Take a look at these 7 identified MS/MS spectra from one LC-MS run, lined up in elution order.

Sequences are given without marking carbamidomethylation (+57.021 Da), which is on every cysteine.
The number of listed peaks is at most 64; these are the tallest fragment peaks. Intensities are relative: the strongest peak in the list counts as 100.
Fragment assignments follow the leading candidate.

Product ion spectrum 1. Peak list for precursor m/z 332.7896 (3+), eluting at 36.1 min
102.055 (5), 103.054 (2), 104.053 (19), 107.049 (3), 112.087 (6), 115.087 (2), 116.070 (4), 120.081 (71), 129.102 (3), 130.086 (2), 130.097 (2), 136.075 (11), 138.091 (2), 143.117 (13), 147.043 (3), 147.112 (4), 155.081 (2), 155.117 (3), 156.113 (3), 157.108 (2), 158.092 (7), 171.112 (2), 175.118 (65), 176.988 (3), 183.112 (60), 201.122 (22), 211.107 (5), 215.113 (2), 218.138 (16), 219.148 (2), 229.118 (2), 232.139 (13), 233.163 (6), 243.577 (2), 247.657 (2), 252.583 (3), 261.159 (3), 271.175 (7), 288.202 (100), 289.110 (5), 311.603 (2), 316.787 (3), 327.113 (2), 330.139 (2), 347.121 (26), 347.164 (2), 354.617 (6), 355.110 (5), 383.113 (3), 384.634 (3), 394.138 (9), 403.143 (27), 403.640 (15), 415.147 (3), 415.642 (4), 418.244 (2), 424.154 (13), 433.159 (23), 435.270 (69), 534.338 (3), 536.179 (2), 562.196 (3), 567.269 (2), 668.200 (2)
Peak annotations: 104.05 [imm(M)]; 112.09 [imm(R-NH3)]; 136.08 [imm(Y)]; 157.11 [y1-H2O]; 158.09 [y1-NH3]; 175.12 [y1]; 215.11 [y2-NH3]; 232.14 [y2]; 289.11 [y7+++]; 327.11 [precursor-NH3+++]; 347.12 [y5-H2O++]; 384.63 [y6++]; 424.15 [y7-H2O++]; 433.16 [y7++]
Peptide matches:
  MPGYYDGR plus a calcium ion in place of two protons (+37.947 Da), site not determined: 90%

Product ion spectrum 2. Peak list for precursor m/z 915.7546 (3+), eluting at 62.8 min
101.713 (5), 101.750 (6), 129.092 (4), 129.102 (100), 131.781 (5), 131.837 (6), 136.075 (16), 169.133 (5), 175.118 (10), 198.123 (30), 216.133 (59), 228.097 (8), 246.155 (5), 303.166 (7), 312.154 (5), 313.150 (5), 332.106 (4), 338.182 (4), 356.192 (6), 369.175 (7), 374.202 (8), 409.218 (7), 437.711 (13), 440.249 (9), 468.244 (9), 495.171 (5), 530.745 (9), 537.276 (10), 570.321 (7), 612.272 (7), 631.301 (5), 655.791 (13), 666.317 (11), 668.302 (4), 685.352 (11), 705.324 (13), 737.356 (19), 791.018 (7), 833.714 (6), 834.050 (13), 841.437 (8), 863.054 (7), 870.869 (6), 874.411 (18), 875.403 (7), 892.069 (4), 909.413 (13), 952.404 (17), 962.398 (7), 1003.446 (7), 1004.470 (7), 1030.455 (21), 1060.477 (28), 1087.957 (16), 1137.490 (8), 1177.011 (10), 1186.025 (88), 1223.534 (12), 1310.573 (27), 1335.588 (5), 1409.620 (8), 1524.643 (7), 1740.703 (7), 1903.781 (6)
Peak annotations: 136.08 [imm(Y)]; 175.12 [y1]; 198.12 [SK-H2O internal]; 216.13 [SK internal]; 228.10 [b3-H2O]; 246.16 [y2]; 303.17 [SSK internal]; 312.15 [PVD internal]; 332.11 [SED internal]; 356.19 [b4-H2O]; 369.18 [y6++]; 374.20 [b4]; 409.22 [y3]; 437.71 [y7++]; 440.25 [KPVD internal]; 468.24 [PVDGV internal]; 495.17 [YSED internal]; 530.75 [y9++]; 537.28 [y4]; 570.32 [b6]; 612.27 [y10++]; 631.30 [PVDGVY internal]; 655.79 [y11++]; 666.32 [y5]; 668.30 [b13++]; 685.35 [b7]; 705.32 [y12++]; 737.36 [y6]; 833.71 [y22+++]; 834.05 [y22+++ 13C]; 841.44 [b9]; 870.87 [y15++]; 874.41 [y7]; 909.41 [precursor-H2O+++]; 952.40 [y16++]; 1003.45 [y8]; 1030.46 [y18++]; 1060.48 [y9]; 1087.96 [y19++]; 1137.49 [y20++]; 1177.01 [y21-H2O++]; 1186.03 [y21++]; 1223.53 [y10]; 1310.57 [y11]; 1335.59 [b13]; 1409.62 [y12]; 1524.64 [y13]; 1903.78 [y16]
Peptide matches:
  ASSKPVDGVYSEDVSYGEHAEQYAR picked at isotope +1: 99%

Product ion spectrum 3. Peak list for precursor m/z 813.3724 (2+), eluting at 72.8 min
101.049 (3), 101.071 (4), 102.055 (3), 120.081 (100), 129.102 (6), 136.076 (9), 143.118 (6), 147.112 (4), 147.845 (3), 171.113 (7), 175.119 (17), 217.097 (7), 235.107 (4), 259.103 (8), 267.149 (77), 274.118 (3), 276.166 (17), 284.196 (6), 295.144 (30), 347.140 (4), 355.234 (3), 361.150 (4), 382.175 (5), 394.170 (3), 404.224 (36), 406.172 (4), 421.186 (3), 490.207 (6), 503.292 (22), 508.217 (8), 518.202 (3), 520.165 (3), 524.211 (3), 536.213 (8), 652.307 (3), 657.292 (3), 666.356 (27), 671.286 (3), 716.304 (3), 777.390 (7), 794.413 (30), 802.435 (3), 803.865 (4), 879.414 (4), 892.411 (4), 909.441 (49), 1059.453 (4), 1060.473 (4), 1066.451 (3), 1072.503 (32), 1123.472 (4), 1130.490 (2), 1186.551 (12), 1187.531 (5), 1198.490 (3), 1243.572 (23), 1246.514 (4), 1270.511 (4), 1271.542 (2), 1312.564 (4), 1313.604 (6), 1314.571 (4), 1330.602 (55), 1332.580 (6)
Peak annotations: 101.07 [imm(Q)]; 120.08 [imm(F)]; 136.08 [imm(Y)]; 175.12 [y1]; 217.10 [FS-H2O internal]; 235.11 [FS internal]; 259.10 [SGN internal]; 267.15 [a2]; 276.17 [y2]; 295.14 [b2]; 382.18 [b3]; 404.22 [y3]; 406.17 [FSGN internal]; 421.19 [b4-H2O]; 503.29 [y4]; 536.21 [b5-NH3]; 657.29 [y11-NH3++]; 666.36 [y5]; 716.30 [b6]; 777.39 [y6-NH3]; 794.41 [y6]; 803.87 [precursor-H2O++]; 892.41 [y7-NH3]; 909.44 [y7]; 1072.50 [y8]; 1186.55 [y9]; 1243.57 [y10]; 1330.60 [y11]
Peptide matches:
  FFSGNYDQYVQTR picked at isotope +1: 99%

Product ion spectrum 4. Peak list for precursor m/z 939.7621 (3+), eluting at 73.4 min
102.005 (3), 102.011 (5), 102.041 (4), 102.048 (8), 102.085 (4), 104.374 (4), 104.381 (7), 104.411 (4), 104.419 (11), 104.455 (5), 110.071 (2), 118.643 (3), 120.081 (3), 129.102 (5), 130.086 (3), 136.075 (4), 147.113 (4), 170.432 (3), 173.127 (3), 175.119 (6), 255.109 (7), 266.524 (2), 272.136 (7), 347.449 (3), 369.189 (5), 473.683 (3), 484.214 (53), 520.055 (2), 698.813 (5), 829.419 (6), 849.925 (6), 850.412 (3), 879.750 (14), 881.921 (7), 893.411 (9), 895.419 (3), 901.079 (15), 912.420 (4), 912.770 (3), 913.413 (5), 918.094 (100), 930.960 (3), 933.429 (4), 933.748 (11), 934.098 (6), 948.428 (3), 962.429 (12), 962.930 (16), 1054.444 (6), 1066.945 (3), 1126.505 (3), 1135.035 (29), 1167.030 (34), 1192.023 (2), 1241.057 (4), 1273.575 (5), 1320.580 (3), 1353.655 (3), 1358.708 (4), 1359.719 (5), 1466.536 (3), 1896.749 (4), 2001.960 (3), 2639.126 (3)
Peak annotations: 120.08 [imm(F)]; 175.12 [y1]; 255.11 [b2-NH3]; 272.14 [b2]; 369.19 [b3]; 484.21 [b4]; 698.81 [b11++]; 829.42 [y8-CH4SO]; 881.92 [y15++]; 893.41 [y8]; 901.08 [y23+++]; 918.09 [precursor-CH4SO+++]; 933.43 [precursor-H2O+++]; 933.75 [precursor-NH3+++]; 962.43 [b16++]; 962.93 [b16++ 13C]; 1054.44 [b9]; 1126.51 [b20++]; 1135.04 [y20-CH4SO++]; 1167.03 [y20++]
Peptide matches:
  DRPDPETNEWRPAPFDASAVENM(+15.99)R picked at isotope +1: 90%

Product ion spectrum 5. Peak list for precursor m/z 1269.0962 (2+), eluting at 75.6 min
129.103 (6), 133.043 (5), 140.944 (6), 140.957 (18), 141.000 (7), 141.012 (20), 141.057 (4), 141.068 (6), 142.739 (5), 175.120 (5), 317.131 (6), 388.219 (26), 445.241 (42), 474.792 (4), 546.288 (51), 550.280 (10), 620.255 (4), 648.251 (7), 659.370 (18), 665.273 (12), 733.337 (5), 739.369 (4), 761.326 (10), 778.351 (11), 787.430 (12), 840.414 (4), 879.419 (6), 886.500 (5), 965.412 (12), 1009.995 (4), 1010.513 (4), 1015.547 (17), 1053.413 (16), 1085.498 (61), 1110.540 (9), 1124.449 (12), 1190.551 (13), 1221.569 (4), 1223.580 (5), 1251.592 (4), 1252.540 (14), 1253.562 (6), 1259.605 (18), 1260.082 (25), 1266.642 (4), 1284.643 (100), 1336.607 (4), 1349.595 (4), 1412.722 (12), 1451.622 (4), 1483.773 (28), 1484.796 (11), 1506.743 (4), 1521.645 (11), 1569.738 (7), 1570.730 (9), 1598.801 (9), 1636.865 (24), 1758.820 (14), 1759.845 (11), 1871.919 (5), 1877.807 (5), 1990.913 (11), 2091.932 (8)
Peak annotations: 129.10 [a2]; 133.04 [imm(C(cam))]; 317.13 [b3]; 388.22 [y4]; 445.24 [y5]; 546.29 [y6]; 648.25 [b6-NH3]; 659.37 [y7]; 665.27 [b6]; 761.33 [b14++]; 778.35 [b7]; 787.43 [y8]; 886.50 [y9]; 1010.00 [y19++]; 1015.55 [y10]; 1053.41 [b9]; 1110.54 [y21++]; 1124.45 [b10]; 1190.55 [y22++]; 1252.54 [b11]; 1260.08 [precursor-NH3++]; 1266.64 [y13-H2O]; 1284.64 [y13]; 1349.60 [b12]; 1483.77 [y15]; 1521.65 [b14]; 1598.80 [y16]; 1758.82 [y17]; 1871.92 [y18]; 1877.81 [b17]; 1990.91 [b18]; 2091.93 [b19]
Peptide matches:
  GVCSNFLCDAKPGDEVQITGPSGK picked at isotope +1: 99%

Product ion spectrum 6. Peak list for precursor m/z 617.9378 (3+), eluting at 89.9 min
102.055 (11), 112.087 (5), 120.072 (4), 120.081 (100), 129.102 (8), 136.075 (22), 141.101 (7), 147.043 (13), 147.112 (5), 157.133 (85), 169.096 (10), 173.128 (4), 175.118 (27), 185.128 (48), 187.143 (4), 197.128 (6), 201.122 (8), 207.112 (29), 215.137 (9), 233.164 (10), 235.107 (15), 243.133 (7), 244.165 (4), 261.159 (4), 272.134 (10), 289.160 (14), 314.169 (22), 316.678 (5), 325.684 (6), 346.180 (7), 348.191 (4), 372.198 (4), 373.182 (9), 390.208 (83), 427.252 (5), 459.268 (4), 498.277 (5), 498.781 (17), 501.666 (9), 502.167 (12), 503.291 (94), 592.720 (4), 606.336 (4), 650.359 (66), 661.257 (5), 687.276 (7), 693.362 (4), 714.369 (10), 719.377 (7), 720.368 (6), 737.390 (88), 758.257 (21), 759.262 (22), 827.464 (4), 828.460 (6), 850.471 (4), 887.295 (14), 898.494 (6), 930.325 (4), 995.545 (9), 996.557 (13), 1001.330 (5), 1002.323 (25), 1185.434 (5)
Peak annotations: 102.06 [imm(E)]; 112.09 [imm(R-NH3)]; 120.08 [imm(F)]; 136.08 [imm(Y)]; 157.13 [a2]; 173.13 [IS-CO internal]; 175.12 [y1]; 185.13 [b2]; 187.14 [LT-CO internal]; 197.13 [LT-H2O internal]; 201.12 [IS internal]; 207.11 [SF-CO internal]; 215.14 [LT internal]; 233.16 [FL-CO internal]; 235.11 [SF internal]; 243.13 [LE internal]; 261.16 [FL internal]; 272.13 [y2-NH3]; 289.16 [y2]; 314.17 [b3]; 316.68 [y5-H2O++]; 325.68 [y5++]; 348.19 [ISF internal]; 372.20 [y3-H2O]; 373.18 [y3-NH3]; 390.21 [y3]; 427.25 [b4]; 503.29 [y4]; 650.36 [y5]; 719.38 [y6-H2O]; 720.37 [y6-NH3]; 737.39 [y6]; 758.26 [b6]; 850.47 [y7]; 887.30 [b7]; 1002.32 [b8]
Peptide matches:
  ALELYDEDISFLTNR with an iron(III) ion in place of three protons (+52.911 Da); the site is not settled: 90%

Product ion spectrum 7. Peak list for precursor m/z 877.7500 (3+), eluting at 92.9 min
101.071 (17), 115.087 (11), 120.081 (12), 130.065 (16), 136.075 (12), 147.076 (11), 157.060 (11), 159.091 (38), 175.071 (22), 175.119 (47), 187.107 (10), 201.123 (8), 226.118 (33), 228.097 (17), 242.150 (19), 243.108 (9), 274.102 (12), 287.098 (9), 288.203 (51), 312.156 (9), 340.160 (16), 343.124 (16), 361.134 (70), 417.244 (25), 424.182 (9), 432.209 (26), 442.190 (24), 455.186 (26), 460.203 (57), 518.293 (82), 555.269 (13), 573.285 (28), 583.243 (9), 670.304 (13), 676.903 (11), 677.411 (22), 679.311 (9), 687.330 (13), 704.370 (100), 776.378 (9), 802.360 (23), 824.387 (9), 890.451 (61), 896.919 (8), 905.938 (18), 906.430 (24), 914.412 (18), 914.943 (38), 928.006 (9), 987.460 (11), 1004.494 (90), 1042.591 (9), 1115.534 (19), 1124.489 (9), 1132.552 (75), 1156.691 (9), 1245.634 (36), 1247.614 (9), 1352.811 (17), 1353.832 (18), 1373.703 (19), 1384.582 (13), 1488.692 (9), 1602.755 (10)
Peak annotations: 101.07 [imm(Q)]; 147.08 [a2]; 157.06 [b2-H2O]; 159.09 [imm(W)]; 175.07 [b2]; 175.12 [y1]; 226.12 [PQ internal]; 228.10 [b3-H2O]; 242.15 [LQ internal]; 243.11 [QN internal]; 274.10 [SAD internal]; 287.10 [NDG internal]; 288.20 [y2]; 340.16 [PQN internal]; 343.12 [b4-H2O]; 361.13 [b4]; 417.24 [y3]; 432.21 [a5]; 442.19 [b5-H2O]; 455.19 [NDPQ internal]; 460.20 [b5]; 518.29 [y4]; 573.29 [b6]; 583.24 [PQNDGA internal]; 670.30 [b7-NH3]; 687.33 [b7]; 704.37 [y5]; 802.36 [b8]; 890.45 [y6]; 987.46 [y7-NH3]; 1004.49 [y7]; 1115.53 [y8-NH3]; 1124.49 [b11-NH3]; 1132.55 [y8]; 1245.63 [y9]; 1373.70 [y11]; 1602.76 [y13]
Peptide matches:
  SSADVLNDPQNDGALQNWWTELR picked at isotope +2: 98%

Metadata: The biological source of the sample is Marchantia polymorpha. Recorded for this sample: run type: fraction series; material: thallus with rhizoids; pooled conditions: Tak-1, Tak-2, Mpfer-1, Mpmri-1; extract: strong cation exchange fractionation; fraction: SCX fraction 7. The sample was digested using trypsin. Peptides were fragmented with HCD and the spectra were recorded on Q Exactive Plus.